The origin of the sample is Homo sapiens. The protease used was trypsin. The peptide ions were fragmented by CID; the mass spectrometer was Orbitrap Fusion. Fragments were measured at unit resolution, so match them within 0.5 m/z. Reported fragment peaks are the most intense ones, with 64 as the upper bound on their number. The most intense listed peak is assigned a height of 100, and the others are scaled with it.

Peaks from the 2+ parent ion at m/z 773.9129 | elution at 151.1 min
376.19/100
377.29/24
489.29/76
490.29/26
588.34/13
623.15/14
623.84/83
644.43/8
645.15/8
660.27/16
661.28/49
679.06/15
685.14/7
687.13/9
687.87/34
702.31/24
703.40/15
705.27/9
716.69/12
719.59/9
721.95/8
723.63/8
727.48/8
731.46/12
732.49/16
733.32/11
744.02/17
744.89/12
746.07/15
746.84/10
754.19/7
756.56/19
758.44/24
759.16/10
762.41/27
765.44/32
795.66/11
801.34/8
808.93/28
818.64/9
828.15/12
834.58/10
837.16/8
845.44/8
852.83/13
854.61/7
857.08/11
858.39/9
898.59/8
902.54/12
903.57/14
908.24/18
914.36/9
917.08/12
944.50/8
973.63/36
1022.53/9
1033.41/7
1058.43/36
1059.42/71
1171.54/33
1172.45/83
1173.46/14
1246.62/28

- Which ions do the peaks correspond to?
  - y1, 376.19
- y2, 489.29
- y3, 588.34
- y4, 702.31
- y6, 902.54
- y9^2+, 623.84
- y10^2+, 687.87
- b5, 645.15
- b7, 845.44
- b9, 1058.43
- b10, 1171.54
- y1 isotope, 377.29
- y2 isotope, 490.29

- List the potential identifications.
  [+42.0106]-MQPDMSLNVIK[+229.1629]
Chance of being right: 99%

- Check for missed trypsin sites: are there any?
  Zero.

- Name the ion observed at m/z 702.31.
  The ion y4 gives the peak at m/z 702.31; it corresponds to the last 4 residues (NVIK), charge 1+.